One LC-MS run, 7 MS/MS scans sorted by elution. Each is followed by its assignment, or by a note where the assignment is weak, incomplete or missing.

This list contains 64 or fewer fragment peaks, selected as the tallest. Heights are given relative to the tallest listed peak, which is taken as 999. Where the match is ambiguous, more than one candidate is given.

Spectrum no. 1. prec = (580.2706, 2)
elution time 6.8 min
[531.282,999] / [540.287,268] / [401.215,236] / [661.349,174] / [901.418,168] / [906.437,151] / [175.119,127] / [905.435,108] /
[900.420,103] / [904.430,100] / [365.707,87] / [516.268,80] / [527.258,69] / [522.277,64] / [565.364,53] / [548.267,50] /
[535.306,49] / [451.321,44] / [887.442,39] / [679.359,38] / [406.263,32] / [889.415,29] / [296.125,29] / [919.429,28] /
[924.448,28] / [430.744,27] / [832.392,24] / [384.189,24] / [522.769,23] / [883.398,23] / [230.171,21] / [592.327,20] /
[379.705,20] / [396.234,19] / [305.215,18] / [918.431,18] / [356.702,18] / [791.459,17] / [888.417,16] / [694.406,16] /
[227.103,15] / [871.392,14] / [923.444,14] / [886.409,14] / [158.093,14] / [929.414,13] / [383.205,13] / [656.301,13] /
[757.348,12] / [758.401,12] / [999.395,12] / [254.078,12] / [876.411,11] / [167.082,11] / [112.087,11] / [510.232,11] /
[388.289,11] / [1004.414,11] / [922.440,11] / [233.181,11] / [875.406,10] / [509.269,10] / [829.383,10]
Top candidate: [TMTpro]-TEGS[Phospho]PER
Est. probability: 0.99
Marked peaks:
[531.282,999] parent-H3PO4++ / [540.287,268] ? / [401.215,236] y3 / [661.349,174] b4-H3PO4 / [901.418,168] ? / [906.437,151] ? / [175.119,127] y1 / [905.435,108] ? /
[900.420,103] ? / [904.430,100] ? / [365.707,87] ? / [516.268,80] ? / [527.258,69] y5-H3PO4 / [522.277,64] ? / [565.364,53] ? / [548.267,50] ? /
[535.306,49] b2 / [451.321,44] ? / [887.442,39] b6-H3PO4 / [679.359,38] ? / [406.263,32] b1 / [889.415,29] ? / [296.125,29] ? / [919.429,28] ? /
[924.448,28] ? / [430.744,27] ? / [832.392,24] ? / [384.189,24] y3-NH3 / [522.769,23] ? / [883.398,23] ? / [230.171,21] ? / [592.327,20] b3 /
[379.705,20] ? / [396.234,19] ? / [305.215,18] intact tag / [918.431,18] ? / [356.702,18] ? / [791.459,17] ? / [888.417,16] ? / [694.406,16] ? /
[227.103,15] internal PE / [871.392,14] ? / [923.444,14] ? / [886.409,14] ? / [158.093,14] y1-NH3 / [929.414,13] ? / [383.205,13] y3-H2O / [656.301,13] y6-H3PO4 /
[757.348,12] ? / [758.401,12] b5-H3PO4 / [999.395,12] ? / [254.078,12] ? / [876.411,11] ? / [167.082,11] ? / [112.087,11] immonium R-NH3 / [510.232,11] ? /
[388.289,11] ? / [1004.414,11] ? / [922.440,11] ? / [233.181,11] ? / [875.406,10] ? / [509.269,10] ? / [829.383,10] ?

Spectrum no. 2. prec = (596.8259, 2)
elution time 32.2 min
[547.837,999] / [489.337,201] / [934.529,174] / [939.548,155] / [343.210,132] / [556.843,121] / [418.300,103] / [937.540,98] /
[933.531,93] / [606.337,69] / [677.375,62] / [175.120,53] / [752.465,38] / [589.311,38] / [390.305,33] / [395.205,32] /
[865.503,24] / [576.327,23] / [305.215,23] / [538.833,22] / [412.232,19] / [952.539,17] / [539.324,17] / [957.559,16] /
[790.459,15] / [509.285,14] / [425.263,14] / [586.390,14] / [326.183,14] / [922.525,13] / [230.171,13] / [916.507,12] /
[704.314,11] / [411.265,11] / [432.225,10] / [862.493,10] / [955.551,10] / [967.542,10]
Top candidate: [TMTpro]-LAPPS[Phospho]PAR
Est. probability: 0.99
Marked peaks:
[547.837,999] parent-H3PO4++ / [489.337,201] b2 / [934.529,174] ? / [939.548,155] ? / [343.210,132] y3 / [556.843,121] ? / [418.300,103] b1 / [937.540,98] ? /
[933.531,93] ? / [606.337,69] y6-H3PO4 / [677.375,62] y7-H3PO4 / [175.120,53] y1 / [752.465,38] b5-H3PO4 / [589.311,38] ? / [390.305,33] a1 / [395.205,32] ? /
[865.503,24] ? / [576.327,23] ? / [305.215,23] intact tag / [538.833,22] ? / [412.232,19] y4-H3PO4 / [952.539,17] ? / [539.324,17] ? / [957.559,16] ? /
[790.459,15] ? / [509.285,14] y5-H3PO4 / [425.263,14] ? / [586.390,14] b3 / [326.183,14] y3-NH3 / [922.525,13] ? / [230.171,13] ? / [916.507,12] ? /
[704.314,11] y6 / [411.265,11] ? / [432.225,10] ? / [862.493,10] ? / [955.551,10] ? / [967.542,10] ?

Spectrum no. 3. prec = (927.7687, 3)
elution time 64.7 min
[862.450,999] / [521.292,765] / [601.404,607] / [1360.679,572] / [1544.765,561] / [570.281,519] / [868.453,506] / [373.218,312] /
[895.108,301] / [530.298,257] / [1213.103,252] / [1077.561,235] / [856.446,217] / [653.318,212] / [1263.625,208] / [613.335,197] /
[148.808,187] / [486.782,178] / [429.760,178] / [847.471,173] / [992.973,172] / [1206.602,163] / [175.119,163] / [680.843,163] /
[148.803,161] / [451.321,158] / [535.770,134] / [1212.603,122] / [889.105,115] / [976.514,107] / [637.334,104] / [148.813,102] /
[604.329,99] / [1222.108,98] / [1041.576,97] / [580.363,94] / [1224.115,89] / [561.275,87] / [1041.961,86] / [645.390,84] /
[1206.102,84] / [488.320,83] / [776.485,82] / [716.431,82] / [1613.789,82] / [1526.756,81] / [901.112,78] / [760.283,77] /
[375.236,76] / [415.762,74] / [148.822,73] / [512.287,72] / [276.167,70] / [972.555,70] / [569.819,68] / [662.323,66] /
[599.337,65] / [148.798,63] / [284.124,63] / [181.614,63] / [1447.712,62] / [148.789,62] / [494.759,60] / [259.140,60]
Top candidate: [TMTpro]-S[Phospho]RQSLNS[Phospho]PSPGETEMDLLVTR
Est. probability: 0.65
Runners-up: [TMTpro]-SRQS[Phospho]LNS[Phospho]PSPGETEMDLLVTR, probability 0.35
Too few site-determining ions to place the modification firmly.
Marked peaks, assuming the first:
[862.450,999] ? / [521.292,765] ? / [601.404,607] y5 / [1360.679,572] y12 / [1544.765,561] y14 / [570.281,519] b7-H3PO4++ / [868.453,506] ? / [373.218,312] b4-H3PO4++ /
[895.108,301] parent-H3PO4+++ / [530.298,257] ? / [1213.103,252] ? / [1077.561,235] y9 / [856.446,217] ? / [653.318,212] ? / [1263.625,208] y11 / [613.335,197] ? /
[148.808,187] ? / [486.782,178] b6-H3PO4++ / [429.760,178] b5-H3PO4++ / [847.471,173] y7 / [992.973,172] ? / [1206.602,163] y10 / [175.119,163] y1 / [680.843,163] y12++ /
[148.803,161] ? / [451.321,158] ? / [535.770,134] b6++ / [1212.603,122] ? / [889.105,115] ? / [976.514,107] y8 / [637.334,104] ? / [148.813,102] ? /
[604.329,99] ? / [1222.108,98] ? / [1041.576,97] ? / [580.363,94] ? / [1224.115,89] ? / [561.275,87] ? / [1041.961,86] b16-H3PO4++ / [645.390,84] ? /
[1206.102,84] ? / [488.320,83] y4 / [776.485,82] ? / [716.431,82] y6 / [1613.789,82] y15-H3PO4 / [1526.756,81] y14-H2O / [901.112,78] ? / [760.283,77] ? /
[375.236,76] y3 / [415.762,74] ? / [148.822,73] ? / [512.287,72] ? / [276.167,70] y2 / [972.555,70] b6-H3PO4 / [569.819,68] ? / [662.323,66] b9-H3PO4++ /
[599.337,65] ? / [148.798,63] ? / [284.124,63] internal PGE / [181.614,63] ? / [1447.712,62] y13 / [148.789,62] ? / [494.759,60] ? / [259.140,60] y2-NH3

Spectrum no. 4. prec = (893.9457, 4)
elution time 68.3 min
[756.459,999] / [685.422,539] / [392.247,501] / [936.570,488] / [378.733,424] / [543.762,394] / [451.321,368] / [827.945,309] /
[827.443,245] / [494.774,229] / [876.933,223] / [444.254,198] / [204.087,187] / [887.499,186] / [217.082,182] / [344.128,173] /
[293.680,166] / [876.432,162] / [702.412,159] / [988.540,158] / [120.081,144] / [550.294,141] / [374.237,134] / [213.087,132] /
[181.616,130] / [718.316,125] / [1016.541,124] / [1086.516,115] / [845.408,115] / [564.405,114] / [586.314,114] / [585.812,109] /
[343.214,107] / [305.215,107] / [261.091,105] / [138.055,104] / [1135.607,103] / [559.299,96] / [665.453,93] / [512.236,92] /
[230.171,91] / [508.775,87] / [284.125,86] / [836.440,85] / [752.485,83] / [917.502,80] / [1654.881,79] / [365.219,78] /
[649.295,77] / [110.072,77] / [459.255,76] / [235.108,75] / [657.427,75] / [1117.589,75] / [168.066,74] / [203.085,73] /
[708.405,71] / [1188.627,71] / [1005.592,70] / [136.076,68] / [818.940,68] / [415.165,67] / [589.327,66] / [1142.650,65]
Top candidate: [TMTpro]-SPPVAMETASTGM[Oxidation]AAVPDALDHS[Phospho]PSSTLK[TMTpro]
Est. probability: 0.99
Marked peaks:
[756.459,999] b5 / [685.422,539] b4 / [392.247,501] b1 / [936.570,488] y6 / [378.733,424] ? / [543.762,394] ? / [451.321,368] y1 / [827.945,309] y13-H3PO4++ 13C /
[827.443,245] y13-H3PO4++ / [494.774,229] ? / [876.933,223] y13++ 13C / [444.254,198] ? / [204.087,187] ? / [887.499,186] b6 / [217.082,182] ? / [344.128,173] ? /
[293.680,166] ? / [876.432,162] y13++ / [702.412,159] ? / [988.540,158] ? / [120.081,144] ? / [550.294,141] ? / [374.237,134] ? / [213.087,132] internal PD /
[181.616,130] ? / [718.316,125] ? / [1016.541,124] b7 / [1086.516,115] ? / [845.408,115] ? / [564.405,114] y2 / [586.314,114] ? / [585.812,109] ? /
[343.214,107] ? / [305.215,107] intact tag / [261.091,105] internal ME / [138.055,104] ? / [1135.607,103] ? / [559.299,96] ? / [665.453,93] y3 / [512.236,92] internal PDALD /
[230.171,91] ? / [508.775,87] ? / [284.125,86] internal PDA / [836.440,85] ? / [752.485,83] y4 / [917.502,80] ? / [1654.881,79] ? / [365.219,78] internal PPVA /
[649.295,77] internal PDALDH / [110.072,77] immonium H / [459.255,76] ? / [235.108,75] ? / [657.427,75] a4 / [1117.589,75] b8 / [168.066,74] ? / [203.085,73] internal AM /
[708.405,71] ? / [1188.627,71] b9 / [1005.592,70] y7-H3PO4 / [136.076,68] ? / [818.940,68] ? / [415.165,67] ? / [589.327,66] ? / [1142.650,65] y8-H3PO4

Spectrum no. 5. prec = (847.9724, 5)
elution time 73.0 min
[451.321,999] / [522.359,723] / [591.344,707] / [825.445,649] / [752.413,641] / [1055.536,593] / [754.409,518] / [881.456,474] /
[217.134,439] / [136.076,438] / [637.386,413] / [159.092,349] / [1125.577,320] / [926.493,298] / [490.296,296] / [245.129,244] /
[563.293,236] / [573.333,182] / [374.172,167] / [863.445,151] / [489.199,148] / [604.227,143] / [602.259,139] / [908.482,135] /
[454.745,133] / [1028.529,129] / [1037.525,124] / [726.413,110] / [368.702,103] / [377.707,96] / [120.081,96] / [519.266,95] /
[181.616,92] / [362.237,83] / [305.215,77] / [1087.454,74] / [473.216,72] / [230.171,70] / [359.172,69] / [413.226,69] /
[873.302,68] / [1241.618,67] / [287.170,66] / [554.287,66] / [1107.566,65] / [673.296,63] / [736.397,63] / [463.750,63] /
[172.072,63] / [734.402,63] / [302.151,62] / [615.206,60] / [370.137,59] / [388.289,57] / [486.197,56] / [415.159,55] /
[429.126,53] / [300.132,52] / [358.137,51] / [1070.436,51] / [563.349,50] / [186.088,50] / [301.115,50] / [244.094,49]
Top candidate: [TMTpro]-GQTYATEWS[Phospho]DDESGNPFGGNEANGGANPFEDDAK[TMTpro]
Est. probability: 0.55
Runners-up: [TMTpro]-GQTYATEWSDDES[Phospho]GNPFGGNEANGGANPFEDDAK[TMTpro], probability 0.35
Too few site-determining ions to place the modification firmly.
Marked peaks, assuming the first:
[451.321,999] y1 / [522.359,723] y2 / [591.344,707] b3 / [825.445,649] b5 / [752.413,641] y4 / [1055.536,593] b7 / [754.409,518] b4 / [881.456,474] y5 /
[217.134,439] internal PF-CO / [136.076,438] immonium Y / [637.386,413] y3 / [159.092,349] immonium W / [1125.577,320] y7 / [926.493,298] b6 / [490.296,296] b2 / [245.129,244] internal PF /
[563.293,236] y7++ / [573.333,182] b3-H2O / [374.172,167] internal PFE / [863.445,151] y5-H2O / [489.199,148] internal PFED / [604.227,143] internal PFEDD / [602.259,139] internal PFGGNE / [908.482,135] b6-H2O /
[454.745,133] ? / [1028.529,129] y6 / [1037.525,124] b7-H2O / [726.413,110] a4 / [368.702,103] ? / [377.707,96] ? / [120.081,96] immonium F / [519.266,95] ? /
[181.616,92] ? / [362.237,83] b1 / [305.215,77] intact tag / [1087.454,74] ? / [473.216,72] internal PFGGN / [230.171,70] ? / [359.172,69] internal NPF / [413.226,69] ? /
[873.302,68] ? / [1241.618,67] b8 / [287.170,66] ? / [554.287,66] y7-H2O++ / [1107.566,65] y7-H2O / [673.296,63] ? / [736.397,63] b4-H2O / [463.750,63] ? /
[172.072,63] internal GN / [734.402,63] y4-H2O / [302.151,62] internal PFG / [615.206,60] ? / [370.137,59] ? / [388.289,57] ? / [486.197,56] ? / [415.159,55] ? /
[429.126,53] ? / [300.132,52] internal ANGG / [358.137,51] internal GGNE / [1070.436,51] ? / [563.349,50] a3 / [186.088,50] internal AN / [301.115,50] internal GNE / [244.094,49] internal NE

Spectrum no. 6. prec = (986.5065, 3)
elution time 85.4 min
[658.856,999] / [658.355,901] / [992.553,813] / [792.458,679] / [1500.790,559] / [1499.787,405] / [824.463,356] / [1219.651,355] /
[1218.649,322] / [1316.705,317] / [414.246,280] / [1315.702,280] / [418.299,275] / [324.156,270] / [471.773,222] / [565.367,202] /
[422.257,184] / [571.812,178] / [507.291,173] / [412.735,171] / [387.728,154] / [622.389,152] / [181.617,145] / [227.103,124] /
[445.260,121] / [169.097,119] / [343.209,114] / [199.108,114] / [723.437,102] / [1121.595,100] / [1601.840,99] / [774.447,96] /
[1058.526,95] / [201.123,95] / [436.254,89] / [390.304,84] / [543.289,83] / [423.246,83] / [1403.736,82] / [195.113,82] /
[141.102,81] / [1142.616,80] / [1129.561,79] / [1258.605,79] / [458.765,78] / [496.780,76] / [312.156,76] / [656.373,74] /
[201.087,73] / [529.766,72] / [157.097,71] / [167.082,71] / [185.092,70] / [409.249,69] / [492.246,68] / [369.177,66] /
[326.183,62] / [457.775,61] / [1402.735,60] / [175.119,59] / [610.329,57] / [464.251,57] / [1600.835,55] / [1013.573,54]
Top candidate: [TMTpro]-LFGTS[Phospho]PAAEVTPSPPEPAPALEAPAR
Est. probability: 0.98
Marked peaks:
[658.856,999] y13++ 13C / [658.355,901] y13++ / [992.553,813] y10 / [792.458,679] b5-H3PO4 / [1500.790,559] y15 13C / [1499.787,405] y15 / [824.463,356] y8 / [1219.651,355] y12 13C /
[1218.649,322] y12 / [1316.705,317] y13 13C / [414.246,280] y4 / [1315.702,280] y13 / [418.299,275] b1 / [324.156,270] internal PPE / [471.773,222] ? / [565.367,202] b2 /
[422.257,184] ? / [571.812,178] ? / [507.291,173] ? / [412.735,171] y8++ / [387.728,154] ? / [622.389,152] b3 / [181.617,145] ? / [227.103,124] internal PE /
[445.260,121] ? / [169.097,119] internal PA / [343.209,114] y3 / [199.108,114] internal TP / [723.437,102] b4 / [1121.595,100] y11 / [1601.840,99] y16 13C / [774.447,96] ? /
[1058.526,95] b7 / [201.123,95] internal VT / [436.254,89] ? / [390.304,84] a1 / [543.289,83] y5 / [423.246,83] ? / [1403.736,82] y14 13C / [195.113,82] internal PP /
[141.102,81] internal PA-CO / [1142.616,80] ? / [1129.561,79] b8 / [1258.605,79] b9 / [458.765,78] ? / [496.780,76] y10++ / [312.156,76] ? / [656.373,74] y6 /
[201.087,73] internal AE / [529.766,72] ? / [157.097,71] internal PS-CO / [167.082,71] internal PS-H2O / [185.092,70] internal PS / [409.249,69] ? / [492.246,68] internal PPEPA / [369.177,66] internal PAAE /
[326.183,62] y3-NH3 / [457.775,61] ? / [1402.735,60] y14 / [175.119,59] y1 / [610.329,57] ? / [464.251,57] ? / [1600.835,55] y16 / [1013.573,54] ?

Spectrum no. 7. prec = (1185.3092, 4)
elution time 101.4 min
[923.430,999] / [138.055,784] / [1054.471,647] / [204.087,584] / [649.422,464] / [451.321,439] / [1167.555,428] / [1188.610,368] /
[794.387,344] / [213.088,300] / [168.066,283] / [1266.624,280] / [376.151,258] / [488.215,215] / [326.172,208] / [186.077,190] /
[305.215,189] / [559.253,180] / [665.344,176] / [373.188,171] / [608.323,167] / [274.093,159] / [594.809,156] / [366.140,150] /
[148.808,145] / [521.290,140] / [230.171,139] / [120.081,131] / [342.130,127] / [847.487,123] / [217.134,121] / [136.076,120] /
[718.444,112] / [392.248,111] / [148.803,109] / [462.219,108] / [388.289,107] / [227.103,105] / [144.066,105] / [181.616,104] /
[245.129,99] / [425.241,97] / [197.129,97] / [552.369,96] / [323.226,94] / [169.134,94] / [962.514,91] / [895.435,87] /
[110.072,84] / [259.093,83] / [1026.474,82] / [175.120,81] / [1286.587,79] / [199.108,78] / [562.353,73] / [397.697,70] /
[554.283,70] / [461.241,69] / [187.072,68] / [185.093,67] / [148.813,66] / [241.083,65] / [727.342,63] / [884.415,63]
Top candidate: [TMTpro]-SESGEEMLVPFQDAPVEVEENTELPDYLPEDES[Phospho]PTK[TMTpro]
Est. probability: 0.90
Marked peaks:
[923.430,999] b6 / [138.055,784] ? / [1054.471,647] b7 / [204.087,584] ? / [649.422,464] y3 / [451.321,439] y1 / [1167.555,428] b8 / [1188.610,368] y8-H3PO4 /
[794.387,344] b5 / [213.088,300] internal PD / [168.066,283] ? / [1266.624,280] b9 / [376.151,258] internal PDY / [488.215,215] internal PFQD / [326.172,208] internal PVE / [186.077,190] ? /
[305.215,189] intact tag / [559.253,180] internal PFQDA / [665.344,176] b4 / [373.188,171] internal PFQ / [608.323,167] b3 / [274.093,159] ? / [594.809,156] y8-H3PO4++ / [366.140,150] ? /
[148.808,145] ? / [521.290,140] b2 / [230.171,139] ? / [120.081,131] immonium F / [342.130,127] internal PED / [847.487,123] y5-H3PO4 / [217.134,121] internal PF-CO / [136.076,120] immonium Y /
[718.444,112] y4-H3PO4 / [392.248,111] b1 / [148.803,109] ? / [462.219,108] ? / [388.289,107] ? / [227.103,105] internal PE / [144.066,105] ? / [181.616,104] ? /
[245.129,99] internal PF / [425.241,97] internal PVEV / [197.129,97] internal VP / [552.369,96] y2 / [323.226,94] ? / [169.134,94] internal VP-CO / [962.514,91] y6-H3PO4 / [895.435,87] a6 /
[110.072,84] ? / [259.093,83] internal EE / [1026.474,82] a7 / [175.120,81] ? / [1286.587,79] y8 / [199.108,78] internal PT / [562.353,73] ? / [397.697,70] ? /
[554.283,70] internal PVEVE / [461.241,69] ? / [187.072,68] internal GE / [185.093,67] internal PD-CO / [148.813,66] ? / [241.083,65] internal EE-H2O / [727.342,63] ? / [884.415,63] ?

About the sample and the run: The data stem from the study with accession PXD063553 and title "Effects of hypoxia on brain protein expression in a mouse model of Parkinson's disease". Species: Mus musculus. The study tests whether chronic continuous hypoxia (11% oxygen) prevents neurodegeneration in a mouse Parkinson's disease model made by intrastriatal injection of alpha-synuclein preformed fibrils, with alpha-synuclein monomer as the control. Substantia nigra proteomes and phosphoproteomes from four groups (monomer or fibril injection, each under normoxia or hypoxia) were quantified by TMTpro multiplexing. Sample conditions: strain: C57BL/6J; material: substantia nigra; extract: phosphopeptide enrichment (Fe-NTA); method: TMTpro multiplex, Orbitrap LC-MS/MS; mixed conditions: alpha-synuclein monomer or preformed fibril injection, normoxia (21% oxygen) or hypoxia (11% oxygen). Enzymatic digestion was performed using trypsin. Spectra were acquired by HCD fragmentation.